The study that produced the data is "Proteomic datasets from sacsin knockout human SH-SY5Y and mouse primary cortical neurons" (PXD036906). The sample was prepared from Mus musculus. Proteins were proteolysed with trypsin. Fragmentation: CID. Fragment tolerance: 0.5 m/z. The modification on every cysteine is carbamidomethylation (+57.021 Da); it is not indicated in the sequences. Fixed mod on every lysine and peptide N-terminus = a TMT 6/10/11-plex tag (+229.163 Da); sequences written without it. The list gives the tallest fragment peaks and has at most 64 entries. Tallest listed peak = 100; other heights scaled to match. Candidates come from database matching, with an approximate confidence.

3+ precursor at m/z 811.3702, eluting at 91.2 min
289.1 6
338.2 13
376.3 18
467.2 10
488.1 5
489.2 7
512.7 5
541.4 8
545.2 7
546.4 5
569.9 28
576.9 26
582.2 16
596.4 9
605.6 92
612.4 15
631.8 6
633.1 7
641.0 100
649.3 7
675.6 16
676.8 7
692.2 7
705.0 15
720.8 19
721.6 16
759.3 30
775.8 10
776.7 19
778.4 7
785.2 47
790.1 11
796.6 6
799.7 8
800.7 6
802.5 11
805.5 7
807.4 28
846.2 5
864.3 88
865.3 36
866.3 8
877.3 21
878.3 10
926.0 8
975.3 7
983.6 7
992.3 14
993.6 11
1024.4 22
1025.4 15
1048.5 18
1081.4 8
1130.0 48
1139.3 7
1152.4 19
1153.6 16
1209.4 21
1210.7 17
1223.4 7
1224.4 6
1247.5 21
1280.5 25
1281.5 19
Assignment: VCSGPFFGGAACQGPQDEYR
How sure: 99%
Chemical formula: C102[13C]4H155N28[15N]O33S2 | Monoisotopic mass: 2431.0888 Da | Precursor mass error: -0.0 ppm | Cleavages seen: 12 of 19 | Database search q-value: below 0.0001 | Source protein: Adhesion G protein-coupled receptor B1 (Adgrb1, Q3UHD1) | Location: 548-567 | Stretches of unproven order: V1-C2, S3-G4, P5-F6, G9-A10, G14-Q16, Y19-R20
Peak labels:
338.2  y2
467.2  y3
489.2  b2
512.7  b7 2+
576.9  y9 2+
582.2  y4
596.4  b10-H2O 2+
605.6  b10 2+
612.4  y10 2+
631.8  b11-H2O 2+
633.1  b4
641.0  b11 2+
692.2  y5-H2O
705.0  y13 2+
720.8  b12 2+
775.8  b13-H2O 2+
778.4  y14 2+
785.2  b13 2+
790.1  y6-NH3
805.5  precursor-H2O 3+
846.2  y7-H2O
864.3  y7
865.3  y7 isotope
877.3  b6
878.3  b6 isotope
926.0  b16 2+
975.3  y8-NH3
983.6  b17 2+
992.3  y8
1024.4  b7
1025.4  b7 isotope
1081.4  b8
1152.4  y9
1209.4  b10
1223.4  y10
1224.4  y10 isotope
1280.5  b11
1281.5  b11 isotope